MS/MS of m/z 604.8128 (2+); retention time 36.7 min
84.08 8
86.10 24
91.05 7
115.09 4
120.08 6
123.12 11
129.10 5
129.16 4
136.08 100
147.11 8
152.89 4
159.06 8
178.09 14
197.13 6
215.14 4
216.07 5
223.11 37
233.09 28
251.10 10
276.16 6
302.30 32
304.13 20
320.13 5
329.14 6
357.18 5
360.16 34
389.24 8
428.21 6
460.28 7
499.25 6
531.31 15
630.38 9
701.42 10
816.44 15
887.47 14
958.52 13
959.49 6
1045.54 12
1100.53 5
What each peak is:
- 84.08: immonium K-NH3
- 86.10: immonium L/I
- 129.10: y(1)-H2O
- 136.08: immonium Y
- 147.11: y(1)
- 223.11: a(2)
- 233.09: b(2)-H2O
- 251.10: b(2)
- 276.16: y(2)
- 304.13: b(3)-H2O
- 357.18: int. ADAV
- 389.24: y(3)
- 460.28: y(4)
- 531.31: y(5)
- 630.38: y(6)
- 701.42: y(7)
- 816.44: y(8)
- 887.47: y(9)
- 958.52: y(10)
- 1045.54: y(11)
Top candidate: YSAADAVAALEK
Certainty: near certain, 99%
Other candidates: none
Formula: C53H85N13O19
Calculated mass: 1207.6085 Da
Share of listed intensity explained: 67%
Bonds covered: 11 of 11
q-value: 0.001
Measured neutral mass: 1207.611 Da

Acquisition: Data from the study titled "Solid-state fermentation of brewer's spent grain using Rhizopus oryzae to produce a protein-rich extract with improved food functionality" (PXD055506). Organisms in this study: Hordeum vulgare and Rhizopus arrhizus. Brewer's spent grain, a brewing side stream, was fermented in solid state with the edible fungus Rhizopus oryzae to make a protein-rich extract for food use. Proteomics characterised the protein composition of raw and fermented spent grain and of protein extracts made from fermented and non-fermented grain, including different fermentation times. Recorded for this sample: treatment: solid-state fermentation with Rhizopus oryzae; material: brewer's spent grain. Proteins were proteolysed with trypsin. Instrument and fragmentation method: Q Exactive HF, HCD.